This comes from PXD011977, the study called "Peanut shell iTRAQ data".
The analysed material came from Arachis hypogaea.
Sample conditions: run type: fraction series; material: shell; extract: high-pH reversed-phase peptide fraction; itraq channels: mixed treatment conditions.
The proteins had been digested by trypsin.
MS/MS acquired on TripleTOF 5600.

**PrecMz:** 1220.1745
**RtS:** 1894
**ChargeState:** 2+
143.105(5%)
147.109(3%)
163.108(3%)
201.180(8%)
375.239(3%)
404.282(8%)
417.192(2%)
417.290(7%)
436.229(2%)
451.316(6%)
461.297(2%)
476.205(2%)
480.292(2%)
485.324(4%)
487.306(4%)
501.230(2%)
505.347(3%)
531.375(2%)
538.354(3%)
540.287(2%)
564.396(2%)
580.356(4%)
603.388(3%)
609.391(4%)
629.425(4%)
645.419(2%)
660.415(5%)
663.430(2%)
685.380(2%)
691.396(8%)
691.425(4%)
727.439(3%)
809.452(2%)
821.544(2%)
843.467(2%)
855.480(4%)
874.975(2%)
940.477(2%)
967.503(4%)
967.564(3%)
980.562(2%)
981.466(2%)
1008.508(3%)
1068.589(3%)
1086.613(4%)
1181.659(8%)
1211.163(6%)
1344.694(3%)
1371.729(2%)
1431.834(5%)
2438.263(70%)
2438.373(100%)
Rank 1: (+304.21)-VTWPGYHIITSAAEASK(+304.21)
Match probability: 0.99
Chemical formula: C98[13C]14H175N27[15N]2O31; Matched intensity: 21%; Backbone bonds with an ion: 11 of 16; From protein: Pectinesterase (Ahy_A05g025042, A0A445D7V0); Position in protein: 513-529; Observed mass: 2438.334 Da; Residues the ladder does not order: P4-Y6, H7-I8, S11-A12, A13-E14
Ion assignments:
404.282,b1
451.316,y1
487.306,b2-H2O
505.347,b2
538.354,y2
609.391,y3
663.430,a3
691.396,b3
809.452,y5
874.975,y14^2+
967.564,y7
980.562,a6
1008.508,b6
1068.589,y8
1181.659,y9
1211.163,parent-H2O^2+
1371.729,b9
1431.834,y11